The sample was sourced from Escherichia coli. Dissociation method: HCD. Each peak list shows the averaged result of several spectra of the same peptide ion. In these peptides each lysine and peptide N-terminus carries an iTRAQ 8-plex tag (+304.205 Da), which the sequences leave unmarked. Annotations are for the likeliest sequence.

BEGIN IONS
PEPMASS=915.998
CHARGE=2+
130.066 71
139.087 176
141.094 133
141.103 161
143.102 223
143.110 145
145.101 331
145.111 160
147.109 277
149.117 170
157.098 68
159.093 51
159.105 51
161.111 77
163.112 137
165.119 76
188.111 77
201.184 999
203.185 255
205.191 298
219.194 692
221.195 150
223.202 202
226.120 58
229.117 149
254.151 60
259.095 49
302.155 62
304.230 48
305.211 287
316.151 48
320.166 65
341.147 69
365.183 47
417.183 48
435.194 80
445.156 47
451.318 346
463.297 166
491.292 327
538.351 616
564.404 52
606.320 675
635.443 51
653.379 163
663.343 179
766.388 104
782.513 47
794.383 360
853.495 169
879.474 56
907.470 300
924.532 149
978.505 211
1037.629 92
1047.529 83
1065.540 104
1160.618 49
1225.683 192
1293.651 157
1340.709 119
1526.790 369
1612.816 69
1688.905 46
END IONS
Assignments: 451.32 y1, 538.35 y2, 653.38 y3, 853.50 y5, 924.53 y6, 1225.68 y9, 1340.71 y10, 491.29 b1, 606.32 b2, 663.34 b3, 794.38 b4, 907.47 b5, 978.51 b6, 1065.54 b7, 1293.65 b9, 1047.53 b7-H2O, 1160.62 b8-H2O, 463.30 a1, 766.39 a4, 879.47 a5, 302.16 int. GML, 316.15 int. SLD, 417.18 int. DGML, 159.09 imm. W, 305.21 intact tag
Hits:
1) WDGMLASLDSK, 99%
Chemical formula: C67[13C]14H131N19[15N]2O24S | Explained intensity: 44% | Cleavages seen: 10 of 10 | Protein: L-cystine-binding protein TcyJ (tcyJ, P0AEM9) | Protein's organism: Escherichia coli | Residues the ladder does not order: none